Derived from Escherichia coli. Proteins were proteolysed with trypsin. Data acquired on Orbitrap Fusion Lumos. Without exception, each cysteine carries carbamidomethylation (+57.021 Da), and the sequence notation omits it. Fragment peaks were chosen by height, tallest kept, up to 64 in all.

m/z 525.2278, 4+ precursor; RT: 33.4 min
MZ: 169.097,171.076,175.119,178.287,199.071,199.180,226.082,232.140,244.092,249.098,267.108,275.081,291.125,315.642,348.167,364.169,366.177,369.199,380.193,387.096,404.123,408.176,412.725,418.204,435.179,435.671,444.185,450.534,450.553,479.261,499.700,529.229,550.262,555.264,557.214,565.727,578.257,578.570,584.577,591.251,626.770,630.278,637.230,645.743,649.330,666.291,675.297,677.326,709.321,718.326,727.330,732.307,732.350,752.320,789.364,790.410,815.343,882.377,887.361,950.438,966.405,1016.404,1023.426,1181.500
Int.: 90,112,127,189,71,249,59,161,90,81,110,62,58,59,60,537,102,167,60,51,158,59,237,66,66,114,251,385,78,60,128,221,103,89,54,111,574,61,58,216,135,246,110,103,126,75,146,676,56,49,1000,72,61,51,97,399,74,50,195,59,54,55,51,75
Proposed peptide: ESIEHVLCNECPTCHGR - 99%
PTMs: only the fixed ones
Formula: C83H132N28O30S3
Theoretical neutral mass: 2096.8826 Da
Error: -0.3 ppm
Matched intensity: 66%
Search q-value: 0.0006
From protein: Ribonuclease G (rng, P0A9J2)
Organism: Escherichia coli
Order not shown by the fragments: E1-L7
Peaks accounted for:
y1	175.12
b2-H2O	199.07
internal NE-H2O	226.08
y2	232.14
internal NE	244.09
internal EH-H2O	249.10
internal EH	267.11
internal CN	275.08
y5++	315.64
internal EHV-H2O	348.17
y6++	364.17
internal EHV	366.18
y3	369.20
internal IEH	380.19
internal CNE	404.12
y7-H2O++	435.18
y7-NH3++	435.67
y7++	444.19
internal IEHV	479.26
y8-H2O++	499.70
y4	529.23
y9-NH3++	557.21
y9++	565.73
b5-H2O	578.26
y5	630.28
y10-NH3++	637.23
y10++	645.74
b6-H2O	677.33
y6-H2O	709.32
y6	727.33
b7-H2O	790.41
y7	887.36
b8-H2O	950.44
y8	1016.40